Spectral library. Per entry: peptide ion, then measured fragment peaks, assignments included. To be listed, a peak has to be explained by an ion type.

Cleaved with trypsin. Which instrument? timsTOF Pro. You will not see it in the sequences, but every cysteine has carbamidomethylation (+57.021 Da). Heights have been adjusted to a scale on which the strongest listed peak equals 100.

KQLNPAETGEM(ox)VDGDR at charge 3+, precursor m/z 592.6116
(273.1169,11) [y2-NH3]
(288.1183,11) [int. ETG]
(347.1662,25) [y3]
(362.1353,10) [int. M(ox)VD]
(435.1523,12) [int. TGEM(ox)]
(462.1943,60) [y4]
(467.2594,17) [b4-NH3]
(484.2854,100) [b4]
(525.7632,13) [b10-H2O++]
(561.2560,97) [y5]
(581.3433,18) [b5]
(598.2507,10) [y11++]
(644.2958,39) [y6-CH4SO]
(652.3823,24) [b6]
(708.2944,48) [y6]
(781.4213,24) [b7]
(815.3638,14) [y15-H2O++]
(819.3192,12) [y7-H2O]
(830.3598,32) [y8-CH4SO]
(864.4520,11) [b8-H2O]
(882.4594,30) [b8]
(894.3586,23) [y8]
(995.3998,11) [y9]
(1050.5322,11) [b10-H2O]
(1068.5233,14) [b10]
Confidence in the match: 99%

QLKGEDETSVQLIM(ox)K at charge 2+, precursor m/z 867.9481
(294.1465,2) [y2]
(353.2137,1) [b3-NH3]
(407.2322,4) [y3]
(427.2614,1) [b4]
(456.3153,1) [y4-CH4SO]
(520.3125,2) [y4]
(608.2969,2) [b11++]
(608.7977,2) [b11++ 13C]
(648.3677,1) [y5]
(654.3091,1) [b6-NH3]
(655.8264,2) [b12-H2O++]
(671.3361,1) [b6]
(770.4759,1) [y7-CH4SO]
(782.3549,2) [b7-H2O]
(800.3799,3) [b7]
(834.4792,3) [y7]
(858.9390,49) [precursor-H2O++]
(884.4055,2) [b8-NH3]
(935.5227,3) [y8]
(970.4405,1) [b9-H2O]
(1064.5492,2) [y9]
(1087.5233,3) [b10]
(1215.5775,1) [b11]
(1301.6562,1) [y12-CH4SO]
(1365.6649,1) [y12]
(1429.7413,3) [y13-CH4SO]
(1493.7458,18) [y13]
(1734.8877,100) [precursor]
Confidence in the match: 99%

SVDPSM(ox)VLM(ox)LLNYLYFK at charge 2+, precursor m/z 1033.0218
(294.1784,2) [y2]
(457.2429,6) [y3]
(486.2162,1) [b5]
(569.2516,2) [b6-CH4SO]
(570.3293,5) [y4]
(615.2426,3) [b6-H2O]
(633.2517,3) [b6]
(714.3108,1) [b7-H2O]
(732.3174,7) [b7]
(733.3871,2) [y5]
(847.4321,8) [y6]
(939.9702,10) [y15++]
(960.5136,2) [y7]
(961.5206,2) [y7 13C]
(1001.0253,5) [precursor-CH4SO++]
(1073.5936,3) [y8]
(1087.5004,1) [b10-H2O]
(1105.5183,1) [b10]
(1156.6346,1) [y9-CH4SO]
(1333.7261,4) [y10]
(1579.8159,1) [y12]
(1699.9119,5) [y14-CH4SO]
(1745.8966,2) [y14-H2O]
(1763.9076,45) [y14]
(1878.9321,22) [y15]
(2065.0330,100) [precursor]
Confidence in the match: 99%